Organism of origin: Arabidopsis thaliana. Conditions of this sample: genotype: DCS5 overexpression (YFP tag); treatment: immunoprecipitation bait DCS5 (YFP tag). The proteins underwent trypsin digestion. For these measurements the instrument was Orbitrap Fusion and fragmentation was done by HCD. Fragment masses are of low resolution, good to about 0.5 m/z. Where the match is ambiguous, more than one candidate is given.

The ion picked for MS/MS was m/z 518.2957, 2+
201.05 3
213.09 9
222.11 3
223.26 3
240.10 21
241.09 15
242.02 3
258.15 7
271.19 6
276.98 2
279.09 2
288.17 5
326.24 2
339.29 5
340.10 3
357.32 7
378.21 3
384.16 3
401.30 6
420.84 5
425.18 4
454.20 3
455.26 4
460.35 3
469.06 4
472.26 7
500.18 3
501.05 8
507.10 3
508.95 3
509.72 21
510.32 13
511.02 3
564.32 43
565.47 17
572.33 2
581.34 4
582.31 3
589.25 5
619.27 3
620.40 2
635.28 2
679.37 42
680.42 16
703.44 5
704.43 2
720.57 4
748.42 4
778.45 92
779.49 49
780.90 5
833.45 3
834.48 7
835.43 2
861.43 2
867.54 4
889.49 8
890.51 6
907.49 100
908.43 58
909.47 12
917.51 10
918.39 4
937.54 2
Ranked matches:
1. KEVDYLLR - 0.50
2. KEVDYLIR - 0.50
Observed mass: 1034.577 Da
Explained peaks (best match):
- 240.10: b2-H2O
- 258.15: b2
- 271.19: y2-NH3
- 288.17: y2
- 339.29: b3-H2O
- 357.32: b3
- 401.30: y3
- 455.26: b4-NH3
- 472.26: b4
- 564.32: y4
- 565.47: y4 13C
- 635.28: b5
- 679.37: y5
- 680.42: y5 13C
- 748.42: b6
- 778.45: y6
- 779.49: y6 13C
- 833.45: a7
- 861.43: b7
- 889.49: y7-H2O
- 907.49: y7
- 908.43: y7 13C